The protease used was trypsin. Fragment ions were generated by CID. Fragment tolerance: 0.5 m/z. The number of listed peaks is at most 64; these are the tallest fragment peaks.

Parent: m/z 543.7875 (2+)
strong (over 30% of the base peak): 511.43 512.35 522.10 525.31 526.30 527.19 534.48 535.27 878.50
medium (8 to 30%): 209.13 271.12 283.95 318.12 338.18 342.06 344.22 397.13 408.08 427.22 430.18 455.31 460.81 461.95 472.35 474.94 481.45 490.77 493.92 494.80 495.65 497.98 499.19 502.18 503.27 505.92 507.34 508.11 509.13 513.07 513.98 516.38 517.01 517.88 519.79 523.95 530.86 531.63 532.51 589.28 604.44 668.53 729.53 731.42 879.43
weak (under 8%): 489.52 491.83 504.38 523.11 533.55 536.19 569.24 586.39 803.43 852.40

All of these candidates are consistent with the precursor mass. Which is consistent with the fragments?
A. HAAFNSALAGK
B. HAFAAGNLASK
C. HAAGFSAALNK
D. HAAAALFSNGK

Option B: HAFAAGNLASK. Count of matched b and y ions: 5 for A, 8 for B, 4 for C and 6 for D.

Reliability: 99%
Peak identities:
532.51,y5
589.28,y6
731.42,y8
878.50,y9
209.13,b2
427.22,b4
338.18,b3-H2O
534.48,prec-H2O++
533.55,y5 M+1
879.43,y9 M+1